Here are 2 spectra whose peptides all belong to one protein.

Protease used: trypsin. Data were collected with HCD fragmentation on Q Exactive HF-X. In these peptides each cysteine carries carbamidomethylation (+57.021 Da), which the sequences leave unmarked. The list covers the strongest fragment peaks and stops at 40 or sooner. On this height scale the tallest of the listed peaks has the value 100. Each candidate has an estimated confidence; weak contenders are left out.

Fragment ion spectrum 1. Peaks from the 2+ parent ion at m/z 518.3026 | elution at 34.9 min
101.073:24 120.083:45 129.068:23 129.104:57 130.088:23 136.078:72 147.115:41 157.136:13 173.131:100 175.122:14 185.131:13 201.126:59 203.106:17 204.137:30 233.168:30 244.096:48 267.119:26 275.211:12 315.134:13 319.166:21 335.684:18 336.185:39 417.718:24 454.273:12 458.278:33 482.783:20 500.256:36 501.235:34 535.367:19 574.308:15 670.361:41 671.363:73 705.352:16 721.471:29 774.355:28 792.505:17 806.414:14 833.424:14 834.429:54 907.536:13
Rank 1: AGDASVFLKK
Confidence: high, 99%
Ions assigned:
101.073 a(2)+
120.083 F immonium
129.068 b(2)+
129.104 y(1)-H2O+
130.088 y(1)-NH3+
147.115 y(1)+
244.096 b(3)+
275.211 y(2)+
315.134 b(4)+
454.273 y(8)++
482.783 y(9)++
501.235 b(6)+
535.367 y(4)+
721.471 y(6)+
792.505 y(7)+
907.536 y(8)+

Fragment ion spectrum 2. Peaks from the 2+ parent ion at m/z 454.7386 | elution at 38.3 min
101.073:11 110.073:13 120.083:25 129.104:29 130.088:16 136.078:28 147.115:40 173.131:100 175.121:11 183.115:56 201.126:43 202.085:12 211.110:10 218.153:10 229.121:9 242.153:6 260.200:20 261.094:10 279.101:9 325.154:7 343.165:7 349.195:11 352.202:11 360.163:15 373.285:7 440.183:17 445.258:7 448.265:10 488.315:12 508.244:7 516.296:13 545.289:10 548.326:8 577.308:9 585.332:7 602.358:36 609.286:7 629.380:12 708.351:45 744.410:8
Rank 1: TVMEVMAK
Confidence: high, 99%
Ions assigned:
129.104 y(1)-H2O+
130.088 y(1)-NH3+
147.115 y(1)+
173.131 a(2)+
183.115 b(2)-H2O+
201.126 b(2)+
211.110 int. EV-H2O
218.153 y(2)+
229.121 int. EV
261.094 int. ME
349.195 y(3)+
360.163 int. VME
448.265 y(4)+
577.308 y(5)+
708.351 y(6)+

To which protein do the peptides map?
Ethanolamine ammonia-lyase large subunit (eutB, A0AAW9JR96, Carnobacterium maltaromaticum).

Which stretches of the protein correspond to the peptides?
TVMEVMAK (16-23), AGDASVFLKK (446-455).

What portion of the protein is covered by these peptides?
Coverage = 18/455 residues = 4%.